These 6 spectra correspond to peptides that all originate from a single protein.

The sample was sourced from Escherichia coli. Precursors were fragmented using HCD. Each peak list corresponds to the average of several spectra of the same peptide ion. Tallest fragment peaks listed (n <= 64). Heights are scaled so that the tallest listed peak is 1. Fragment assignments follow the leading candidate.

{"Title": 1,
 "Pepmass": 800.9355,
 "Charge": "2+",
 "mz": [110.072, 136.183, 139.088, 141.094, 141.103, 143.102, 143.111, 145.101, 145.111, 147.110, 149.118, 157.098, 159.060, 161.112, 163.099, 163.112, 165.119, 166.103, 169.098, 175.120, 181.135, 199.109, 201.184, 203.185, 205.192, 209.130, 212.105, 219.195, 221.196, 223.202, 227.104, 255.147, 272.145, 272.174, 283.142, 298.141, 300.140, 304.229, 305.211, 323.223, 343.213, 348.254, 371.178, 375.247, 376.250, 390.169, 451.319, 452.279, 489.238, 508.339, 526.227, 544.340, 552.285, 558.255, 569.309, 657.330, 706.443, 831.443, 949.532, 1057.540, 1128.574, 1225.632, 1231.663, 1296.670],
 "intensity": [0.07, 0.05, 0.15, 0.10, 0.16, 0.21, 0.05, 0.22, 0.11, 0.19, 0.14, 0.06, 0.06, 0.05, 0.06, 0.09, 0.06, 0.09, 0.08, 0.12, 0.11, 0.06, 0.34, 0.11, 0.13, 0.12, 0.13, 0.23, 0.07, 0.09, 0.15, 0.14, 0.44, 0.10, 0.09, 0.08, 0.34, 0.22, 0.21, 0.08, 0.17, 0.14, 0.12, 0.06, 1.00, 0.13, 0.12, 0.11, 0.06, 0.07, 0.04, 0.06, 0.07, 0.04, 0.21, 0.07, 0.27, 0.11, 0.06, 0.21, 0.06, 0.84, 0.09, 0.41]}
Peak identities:
  175.120 y1
  272.174 y2
  343.213 y3
  569.309 y5
  831.443 y7
  1057.540 y9
  1128.574 y10
  1225.632 y11
  376.250 b1
  544.340 b3
  255.147 y2-17
  552.285 y5-17
  348.254 a1
  298.141 internal APE
  390.169 internal PEY
  489.238 internal PEYV
  558.255 internal PAPEY
  657.330 internal PAPEYV
  305.211 intact tag
Top candidate: (+304.21)-APAPEYVPEAPR [99%]

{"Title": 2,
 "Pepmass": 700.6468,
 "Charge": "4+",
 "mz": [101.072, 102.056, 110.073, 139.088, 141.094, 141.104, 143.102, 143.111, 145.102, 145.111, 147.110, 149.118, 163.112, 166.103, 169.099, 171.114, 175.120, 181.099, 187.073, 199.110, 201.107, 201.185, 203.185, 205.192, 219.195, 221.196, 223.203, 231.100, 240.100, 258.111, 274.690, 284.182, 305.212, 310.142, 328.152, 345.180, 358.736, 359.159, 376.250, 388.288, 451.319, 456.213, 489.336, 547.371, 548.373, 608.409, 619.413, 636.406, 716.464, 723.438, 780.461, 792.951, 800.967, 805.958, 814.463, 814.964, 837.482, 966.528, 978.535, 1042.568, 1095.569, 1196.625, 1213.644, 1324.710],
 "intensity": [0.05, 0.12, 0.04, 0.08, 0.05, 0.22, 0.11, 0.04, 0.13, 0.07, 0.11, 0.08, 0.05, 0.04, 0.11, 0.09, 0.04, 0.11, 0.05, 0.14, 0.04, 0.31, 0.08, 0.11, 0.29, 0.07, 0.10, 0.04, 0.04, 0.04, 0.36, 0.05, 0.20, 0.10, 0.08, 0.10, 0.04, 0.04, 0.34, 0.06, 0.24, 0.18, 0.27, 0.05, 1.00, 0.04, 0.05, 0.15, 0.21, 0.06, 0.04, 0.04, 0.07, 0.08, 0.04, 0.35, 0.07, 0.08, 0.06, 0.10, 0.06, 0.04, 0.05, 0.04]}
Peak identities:
  451.319 y1
  548.373 y2
  274.690 y2(2+)
  619.413 y3
  716.464 y4
  358.736 y4(2+)
  376.250 b1
  489.336 b2
  636.406 b3
  723.438 b4
  780.461 b5
  837.482 b6
  966.528 b7
  1095.569 b8
  1196.625 b9
  814.964 b10(2+)
  978.535 b13(2+)
  1042.568 b14(2+)
  805.958 b10-18(2+)
  608.409 a3
  141.104 internal PA-28
  169.099 internal PA
  171.114 internal PT-28
  181.099 internal PT-18
  187.073 internal GE
  199.110 internal PT
  231.100 internal ET
  240.100 internal EQ-18
  258.111 internal EQ
  310.142 internal PTE-18
  328.152 internal PTE
  359.159 internal TEQ
  456.213 internal PTEQ
  101.072 immonium Q
  102.056 immonium E
  305.212 intact tag
Top candidate: (+304.21)-ALFSGGEETK(+304.21)PTEQPAPK(+304.21) [99%]

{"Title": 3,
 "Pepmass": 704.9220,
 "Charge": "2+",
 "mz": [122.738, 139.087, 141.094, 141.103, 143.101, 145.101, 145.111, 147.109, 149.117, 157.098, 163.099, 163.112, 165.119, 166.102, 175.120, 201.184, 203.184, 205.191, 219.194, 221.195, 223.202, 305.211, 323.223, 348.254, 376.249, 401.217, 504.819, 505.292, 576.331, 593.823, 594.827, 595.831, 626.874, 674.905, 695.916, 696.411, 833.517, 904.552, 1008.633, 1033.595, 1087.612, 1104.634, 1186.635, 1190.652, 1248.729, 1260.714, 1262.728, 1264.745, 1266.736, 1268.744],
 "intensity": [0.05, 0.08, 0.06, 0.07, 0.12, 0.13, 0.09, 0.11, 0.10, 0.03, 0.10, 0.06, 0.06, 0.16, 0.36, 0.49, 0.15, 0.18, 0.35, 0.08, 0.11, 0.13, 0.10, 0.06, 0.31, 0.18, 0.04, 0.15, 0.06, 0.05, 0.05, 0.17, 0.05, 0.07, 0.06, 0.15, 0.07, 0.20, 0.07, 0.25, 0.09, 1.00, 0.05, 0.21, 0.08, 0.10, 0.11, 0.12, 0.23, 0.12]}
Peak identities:
  175.120 y1
  401.217 y3
  833.517 y4
  904.552 y5
  1033.595 y6
  376.249 b1
  505.292 b2
  576.331 b3
  1008.633 b4
  504.819 b4(2+)
  348.254 a1
  695.916 parent-18(2+)
  696.411 parent-17(2+)
  305.211 intact tag
Top candidate: (+304.21)-AEAK(+304.21)PER [99%]

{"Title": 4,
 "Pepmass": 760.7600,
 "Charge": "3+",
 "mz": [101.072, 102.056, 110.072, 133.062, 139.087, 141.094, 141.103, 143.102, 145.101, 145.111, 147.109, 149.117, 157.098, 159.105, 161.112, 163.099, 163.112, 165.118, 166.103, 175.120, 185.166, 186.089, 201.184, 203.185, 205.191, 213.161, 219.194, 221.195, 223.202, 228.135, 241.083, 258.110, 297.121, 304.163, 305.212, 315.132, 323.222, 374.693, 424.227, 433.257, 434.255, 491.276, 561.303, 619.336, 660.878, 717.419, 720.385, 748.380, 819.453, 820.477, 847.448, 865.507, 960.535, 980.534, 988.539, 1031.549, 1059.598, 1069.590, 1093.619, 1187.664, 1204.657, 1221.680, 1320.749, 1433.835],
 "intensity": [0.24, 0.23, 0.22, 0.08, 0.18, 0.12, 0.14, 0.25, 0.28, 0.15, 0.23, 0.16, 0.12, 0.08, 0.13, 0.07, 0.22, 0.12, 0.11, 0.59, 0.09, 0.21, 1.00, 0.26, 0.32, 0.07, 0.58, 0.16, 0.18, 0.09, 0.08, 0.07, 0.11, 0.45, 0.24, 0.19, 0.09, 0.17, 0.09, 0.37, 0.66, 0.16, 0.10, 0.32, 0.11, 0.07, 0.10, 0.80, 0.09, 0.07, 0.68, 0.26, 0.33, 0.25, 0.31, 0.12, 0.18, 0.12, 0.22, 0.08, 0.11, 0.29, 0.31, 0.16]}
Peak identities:
  175.120 y1
  304.163 y2
  865.507 y4
  433.257 y4(2+)
  980.534 y5
  1093.619 y6
  1221.680 y7
  1320.749 y8
  660.878 y8(2+)
  1433.835 y9
  717.419 y9(2+)
  434.255 b1
  491.276 b2
  619.336 b3
  748.380 b4
  847.448 b5
  960.535 b6
  1059.598 b7
  1187.664 b8
  1204.657 y7-17
  720.385 a4
  819.453 a5
  185.166 internal VI-28
  186.089 internal GQ
  213.161 internal VI
  228.135 internal VQ
  258.110 internal QE
  297.121 internal GQE-18
  315.132 internal GQE
  101.072 immonium Q
  102.056 immonium E
  305.212 intact tag
Top candidate: (+304.21)-EGQEVIVQIDK(+304.21)EER [99%]

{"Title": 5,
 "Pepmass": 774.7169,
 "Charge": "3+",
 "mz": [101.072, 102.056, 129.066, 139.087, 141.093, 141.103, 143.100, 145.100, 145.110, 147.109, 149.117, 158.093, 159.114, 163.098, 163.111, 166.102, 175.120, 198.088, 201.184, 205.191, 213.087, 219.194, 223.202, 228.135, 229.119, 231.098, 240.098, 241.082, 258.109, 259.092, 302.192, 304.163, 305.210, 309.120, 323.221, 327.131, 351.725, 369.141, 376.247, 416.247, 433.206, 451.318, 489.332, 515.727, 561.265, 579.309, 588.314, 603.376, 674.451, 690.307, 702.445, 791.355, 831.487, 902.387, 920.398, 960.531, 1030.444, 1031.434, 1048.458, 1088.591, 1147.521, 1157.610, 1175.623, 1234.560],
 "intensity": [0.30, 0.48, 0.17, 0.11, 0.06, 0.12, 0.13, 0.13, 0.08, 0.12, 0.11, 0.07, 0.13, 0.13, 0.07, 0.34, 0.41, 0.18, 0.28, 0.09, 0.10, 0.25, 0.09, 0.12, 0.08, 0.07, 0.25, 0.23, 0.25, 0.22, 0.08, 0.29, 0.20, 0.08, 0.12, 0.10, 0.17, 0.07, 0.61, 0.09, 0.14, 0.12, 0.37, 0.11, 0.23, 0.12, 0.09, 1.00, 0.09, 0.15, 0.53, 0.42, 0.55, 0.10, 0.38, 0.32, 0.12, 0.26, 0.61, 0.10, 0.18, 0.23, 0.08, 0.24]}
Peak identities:
  175.120 y1
  304.163 y2
  433.206 y3
  561.265 y4
  690.307 y5
  791.355 y6
  920.398 y7
  1048.458 y8
  1147.521 y9
  1234.560 y10
  376.247 b1
  489.332 b2
  603.376 b3
  702.445 b4
  831.487 b5
  960.531 b6
  1088.591 b7
  1175.623 b8
  158.093 y1-17
  902.387 y7-18
  1030.444 y8-18
  1031.434 y8-17
  515.727 y8-18(2+)
  1157.610 b8-18
  674.451 a4
  213.087 internal ET-18
  228.135 internal LN
  229.119 internal VE
  231.098 internal ET
  240.098 internal EQ-18
  241.082 internal EE-18
  258.109 internal EQ
  259.092 internal EE
  101.072 immonium Q
  102.056 immonium E
  305.210 intact tag
Top candidate: (+304.21)-ALNVEEQSVQETEQEER [99%]

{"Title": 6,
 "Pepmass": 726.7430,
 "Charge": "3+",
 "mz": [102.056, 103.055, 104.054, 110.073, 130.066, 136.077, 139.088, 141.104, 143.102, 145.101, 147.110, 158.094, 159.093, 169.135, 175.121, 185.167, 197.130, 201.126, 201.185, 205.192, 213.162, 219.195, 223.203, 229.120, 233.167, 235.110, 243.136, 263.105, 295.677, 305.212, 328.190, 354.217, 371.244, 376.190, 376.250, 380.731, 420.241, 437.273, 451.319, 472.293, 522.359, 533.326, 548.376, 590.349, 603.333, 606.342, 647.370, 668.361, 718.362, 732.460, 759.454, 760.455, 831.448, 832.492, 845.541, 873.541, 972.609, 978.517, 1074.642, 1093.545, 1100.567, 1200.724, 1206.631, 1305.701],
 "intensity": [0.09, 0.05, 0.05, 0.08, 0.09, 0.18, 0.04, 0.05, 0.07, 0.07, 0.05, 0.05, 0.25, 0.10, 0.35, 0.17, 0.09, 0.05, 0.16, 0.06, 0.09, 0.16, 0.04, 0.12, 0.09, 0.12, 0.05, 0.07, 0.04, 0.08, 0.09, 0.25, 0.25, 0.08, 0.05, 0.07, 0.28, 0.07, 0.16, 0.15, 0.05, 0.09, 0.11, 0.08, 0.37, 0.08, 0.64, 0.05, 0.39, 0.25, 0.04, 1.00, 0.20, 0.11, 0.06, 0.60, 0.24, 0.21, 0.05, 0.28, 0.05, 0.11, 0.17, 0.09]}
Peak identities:
  175.121 y1
  371.244 y3
  472.293 y4
  603.333 y5
  718.362 y6
  831.448 y7
  978.517 y8
  1093.545 y9
  1206.631 y10
  1305.701 y11
  420.241 b1
  533.326 b2
  590.349 b3
  647.370 b4
  760.455 b5
  873.541 b6
  972.609 b7
  1200.724 b9
  158.094 y1-17
  354.217 y3-17
  732.460 a5
  845.541 a6
  169.135 internal PV-28
  185.167 internal IV-28
  197.130 internal PV
  201.126 internal ID-28
  213.162 internal IV
  229.120 internal ID
  235.110 internal DF-28
  263.105 internal DF
  328.190 internal VID
  376.190 internal IDF
  104.054 immonium M
  305.212 intact tag
Top candidate: (+304.21)-DLGGLIVIDFIDMTPVR [99%]

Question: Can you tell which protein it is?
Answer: Ribonuclease E (rne, P21513).

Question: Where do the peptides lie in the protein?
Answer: EGQEVIVQIDKEER (96-109), DLGGLIVIDFIDMTPVR (338-354), ALFSGGEETKPTEQPAPK (580-597), AEAKPER (598-604), ALNVEEQSVQETEQEER (696-712), APAPEYVPEAPR (1013-1024).

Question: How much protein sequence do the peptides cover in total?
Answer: They account for 85 of the protein's 1061 residues (8%).